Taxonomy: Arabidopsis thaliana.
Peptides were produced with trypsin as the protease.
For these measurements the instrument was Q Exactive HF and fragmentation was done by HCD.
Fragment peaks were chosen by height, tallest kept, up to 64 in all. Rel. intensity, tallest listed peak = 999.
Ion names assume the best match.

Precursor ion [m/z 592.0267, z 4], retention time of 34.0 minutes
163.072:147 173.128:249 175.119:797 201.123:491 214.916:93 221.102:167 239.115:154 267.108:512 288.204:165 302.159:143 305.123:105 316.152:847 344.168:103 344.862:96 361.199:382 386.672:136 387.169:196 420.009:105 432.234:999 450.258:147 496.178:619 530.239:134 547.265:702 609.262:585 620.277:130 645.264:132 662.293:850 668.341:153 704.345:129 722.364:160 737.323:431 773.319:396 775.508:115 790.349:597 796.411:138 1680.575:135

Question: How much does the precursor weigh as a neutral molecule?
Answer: 2364.078 Da, obtained as 4 × (m/z − 1.00728).

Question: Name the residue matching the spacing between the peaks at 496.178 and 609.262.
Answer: That is a gap of 113.084, so it matches leucine or isoleucine (L/I) (residue mass 113.084).

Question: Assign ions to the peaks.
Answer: y1 +R 175.119, y2 +W 361.199, y3 +A 432.234, y4 +D 547.265, y5 +D 662.293, y6 +Q 790.349, b2 +HE 267.108, b4 +DN 496.178, b5 +I 609.262, b6 +Q 737.323, y2-NH3 344.168, y4-NH3 530.239, y5-NH3 645.264, y6-NH3 773.319, y6-H2O++ 386.672, y6-NH3++ 387.169, a2 239.115, internal TV-CO 173.128, internal TV 201.123

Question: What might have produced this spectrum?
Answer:
1. HEDNIQPTHTTTTVQDDAWR (confidence 0.99)

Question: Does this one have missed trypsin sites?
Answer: There are none.

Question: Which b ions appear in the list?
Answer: b2, b4, b5 and b6.

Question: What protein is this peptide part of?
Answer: Late embryogenesis abundant protein (LEA) family protein (At3g17520, F4J573), residues 52 to 71 (not unique: other genes encoding it, 5).

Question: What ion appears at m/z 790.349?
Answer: At m/z 790.349 the ion is y6, which denotes the last 6 residues (QDDAWR), charge 1+.